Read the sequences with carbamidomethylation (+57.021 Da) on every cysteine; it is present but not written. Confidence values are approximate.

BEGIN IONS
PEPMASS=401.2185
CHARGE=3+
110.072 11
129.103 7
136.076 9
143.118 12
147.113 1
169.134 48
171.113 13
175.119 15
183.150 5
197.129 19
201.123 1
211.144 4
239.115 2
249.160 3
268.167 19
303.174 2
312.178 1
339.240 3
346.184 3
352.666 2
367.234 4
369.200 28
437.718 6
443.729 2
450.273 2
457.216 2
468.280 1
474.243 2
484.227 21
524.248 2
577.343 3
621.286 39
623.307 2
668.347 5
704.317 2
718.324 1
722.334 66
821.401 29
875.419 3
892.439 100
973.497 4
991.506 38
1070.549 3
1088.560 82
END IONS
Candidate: IPVAVTHDGHR
Posterior probability: 99%
Modifications: none
Theoretical neutral mass: 1200.6364 Da
Explained intensity: 92%
Bonds covered: 10 of 10
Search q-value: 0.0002
Protein match: 40S ribosomal protein S4 (Tb11.02.1085, Q386F2)
Residues: 133-143
Organism: Trypanosoma brucei
Peak labels: imm. H = 110.072; internal VA-CO = 143.118; internal PV-CO = 169.134; internal VA = 171.113; y1+ = 175.119; a2+ = 183.150; internal PV = 197.129; internal VT = 201.123; b2+ = 211.144; internal TH = 239.115; internal PVA = 268.167; y2+ = 312.178; y6-H2O++ = 352.666; internal PVAV = 367.234; y3+ = 369.200; y8-H2O++ = 437.718; internal PVAVT = 468.280; y4+ = 484.227; y5+ = 621.286; y6-H2O+ = 704.317; y6+ = 722.334; y7+ = 821.401; y8-NH3+ = 875.419; y8+ = 892.439; y9-H2O+ = 973.497; y9+ = 991.506; y10-H2O+ = 1070.549; y10+ = 1088.560

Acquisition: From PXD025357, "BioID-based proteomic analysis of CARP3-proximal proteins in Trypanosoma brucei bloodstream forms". organism=Trypanosoma brucei. The sample was digested using trypsin. Recorded on Q Exactive. Note that fragments of known charge are reported as if singly charged.